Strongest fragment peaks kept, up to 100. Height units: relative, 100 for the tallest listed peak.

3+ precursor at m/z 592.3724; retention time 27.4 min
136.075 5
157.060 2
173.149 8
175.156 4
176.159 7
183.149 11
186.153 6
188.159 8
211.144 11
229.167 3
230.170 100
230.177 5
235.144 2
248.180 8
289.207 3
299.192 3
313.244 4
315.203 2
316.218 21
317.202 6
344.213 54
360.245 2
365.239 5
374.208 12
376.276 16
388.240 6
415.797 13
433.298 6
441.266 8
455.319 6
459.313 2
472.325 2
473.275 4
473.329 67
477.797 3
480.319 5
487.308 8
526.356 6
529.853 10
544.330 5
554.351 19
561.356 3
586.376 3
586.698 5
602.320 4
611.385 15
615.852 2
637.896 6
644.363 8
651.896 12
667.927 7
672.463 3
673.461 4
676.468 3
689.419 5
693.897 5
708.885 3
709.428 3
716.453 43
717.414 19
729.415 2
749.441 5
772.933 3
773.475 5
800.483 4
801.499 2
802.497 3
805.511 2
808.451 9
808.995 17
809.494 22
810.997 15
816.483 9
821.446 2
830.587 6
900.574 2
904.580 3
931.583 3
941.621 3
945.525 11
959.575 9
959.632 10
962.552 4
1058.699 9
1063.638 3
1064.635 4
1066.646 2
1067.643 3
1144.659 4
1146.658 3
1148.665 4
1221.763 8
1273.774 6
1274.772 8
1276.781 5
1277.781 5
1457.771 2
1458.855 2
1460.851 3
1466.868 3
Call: (+229.16)-NPLYVEK(+229.16)PK(+229.16) [firm]
Modified residues: a TMT 6/10/11-plex tag on the N-terminus, a TMT 6/10/11-plex tag on K7 and a TMT 6/10/11-plex tag on K9
Calculated mass: 1774.0961 Da
Precursor mass error: -0.4 ppm
Matched intensity: 65%
Bond coverage: 8 of 8
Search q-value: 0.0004
Protein: Myotubularin-related protein 12 (Mtmr12, Q5FVM6)
Residues: 539-547
Measured neutral mass: 1774.095 Da
Order not shown by the fragments: none
Assigned peaks:
376.276 y1
473.329 y2
830.587 y3
415.797 y3(2+)
959.632 y4
480.319 y4(2+)
1058.699 y5
529.853 y5(2+)
1221.763 y6
611.385 y6(2+)
667.927 y7(2+)
716.453 y8(2+)
344.213 b1
441.266 b2
554.351 b3
717.414 b4
816.483 b5
945.525 b6
651.896 b7(2+)
455.319 y2-18
941.621 y4-18
316.218 a1
526.356 a3
689.419 a4
586.376 parent-18(3+)
586.698 parent-17(3+)
183.149 internal PL-28
211.144 internal PL
374.208 internal PLY
459.313 internal EK(+229.16)-28
473.275 internal PLYV
487.308 internal EK(+229.16)
602.320 internal PLYVE
749.441 internal YVEK(+229.16)
959.575 internal PLYVEK(+229.16)
136.075 imm. Y
230.170 intact tag

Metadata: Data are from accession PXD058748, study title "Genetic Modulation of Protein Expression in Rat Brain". Sampled organism(s): Rattus norvegicus. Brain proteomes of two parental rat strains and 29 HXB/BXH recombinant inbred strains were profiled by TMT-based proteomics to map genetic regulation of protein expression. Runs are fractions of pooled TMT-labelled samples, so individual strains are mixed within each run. The sample: material: whole brain. The digestion used trypsin. Fragmentation by HCD; spectra measured on Orbitrap Fusion.